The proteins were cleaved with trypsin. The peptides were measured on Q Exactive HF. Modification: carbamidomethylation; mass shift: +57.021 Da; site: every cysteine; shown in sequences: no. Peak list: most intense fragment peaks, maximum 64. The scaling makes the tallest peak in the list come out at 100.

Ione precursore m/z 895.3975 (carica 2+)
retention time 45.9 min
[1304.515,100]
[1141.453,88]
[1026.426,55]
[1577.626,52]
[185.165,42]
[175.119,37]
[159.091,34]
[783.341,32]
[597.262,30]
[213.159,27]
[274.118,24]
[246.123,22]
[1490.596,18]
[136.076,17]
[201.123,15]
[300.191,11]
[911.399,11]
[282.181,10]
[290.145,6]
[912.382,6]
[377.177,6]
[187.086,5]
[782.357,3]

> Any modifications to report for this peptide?
Yes. Mods: deamidation on N13.

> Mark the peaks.
y10 1304.515
y9 1141.453
y8 1026.426
y12 1577.626
a2 185.165
y1 175.119
W immonium 159.091
y6 783.341
y5 597.262
b2 213.159
SW internal 274.118
SW-CO internal 246.123
y11 1490.596
Y immonium 136.076
LS internal 201.123
b3 300.191
b3-H2O 282.181
y2 290.145
y7 912.382
y3 377.177

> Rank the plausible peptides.
VLSWYDNEWGYSN(+0.98)R
Chance of being right: 0.99
Not ruled out: none found

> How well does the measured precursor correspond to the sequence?
The calculated value is m/z 895.3945, and the resulting error is +3.4 ppm.

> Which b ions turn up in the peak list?
b2 and b3.

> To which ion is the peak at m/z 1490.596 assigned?
The signal at m/z 1490.596 corresponds to y11, namely the last 11 residues (WYDNEWGYSNR), charge 1+.